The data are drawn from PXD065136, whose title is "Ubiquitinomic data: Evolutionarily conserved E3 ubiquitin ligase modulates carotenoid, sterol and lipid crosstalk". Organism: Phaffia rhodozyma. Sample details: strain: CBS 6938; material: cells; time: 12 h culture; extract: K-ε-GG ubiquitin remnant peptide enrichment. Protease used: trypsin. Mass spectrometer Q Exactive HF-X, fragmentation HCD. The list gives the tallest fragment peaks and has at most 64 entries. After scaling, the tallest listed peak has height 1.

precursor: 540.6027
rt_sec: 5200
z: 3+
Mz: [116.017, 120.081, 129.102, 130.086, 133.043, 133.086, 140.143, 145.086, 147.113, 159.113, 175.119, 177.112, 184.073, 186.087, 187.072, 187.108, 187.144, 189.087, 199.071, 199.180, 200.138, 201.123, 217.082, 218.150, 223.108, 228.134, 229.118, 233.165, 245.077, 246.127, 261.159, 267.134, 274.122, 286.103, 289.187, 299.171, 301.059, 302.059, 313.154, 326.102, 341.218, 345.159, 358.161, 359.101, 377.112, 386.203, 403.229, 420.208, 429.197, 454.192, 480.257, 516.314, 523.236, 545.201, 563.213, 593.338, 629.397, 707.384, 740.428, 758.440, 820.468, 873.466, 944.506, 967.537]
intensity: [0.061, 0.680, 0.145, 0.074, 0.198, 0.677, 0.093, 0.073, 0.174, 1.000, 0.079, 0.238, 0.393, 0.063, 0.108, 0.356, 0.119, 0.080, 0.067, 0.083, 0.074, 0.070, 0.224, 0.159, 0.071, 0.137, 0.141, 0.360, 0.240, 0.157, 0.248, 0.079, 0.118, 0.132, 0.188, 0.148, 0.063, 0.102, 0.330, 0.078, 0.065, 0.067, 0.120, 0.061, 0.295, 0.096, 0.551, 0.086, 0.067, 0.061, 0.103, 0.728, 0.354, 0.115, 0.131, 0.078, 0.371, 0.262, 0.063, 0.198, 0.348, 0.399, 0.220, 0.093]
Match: SVSEC[Carbamidomethyl]LADELINAAK
Match confidence: firm, 99%
Formula: C67H114N18O26S | Calculated monoisotopic mass: 1618.7872 Da | Precursor error: -0.6 ppm | Cleavages seen: 11 of 14 | Protein's organism: Phaffia rhodozyma | Measured neutral mass: 1618.786 Da | Residues the ladder does not order: S1-V2, S3-C5
Fragment assignments: y1+ (147.113) | y2+ (218.150) | y3+ (289.187) | y4+ (403.229) | y5+ (516.314) | y6+ (629.397) | y7+ (758.440) | y8+ (873.466) | y9+ (944.506) | b2+ (187.108) | b5+ (563.213) | y1-H2O+ (129.102) | y1-NH3+ (130.086) | y2-H2O+ (200.138) | y2-NH3+ (201.123) | y4-NH3+ (386.203) | y7-H2O+ (740.428) | b5-H2O+ (545.201) | a2+ (159.113) | internal-INA (299.171) | internal-LIN (341.218) | internal-C[Carbamidomethyl]LA (345.159) | internal-DEL (358.161) | internal-SEC[Carbamidomethyl]-H2O (359.101) | internal-SEC[Carbamidomethyl] (377.112) | internal-LADE (429.197) | C(cam) immonium (133.043)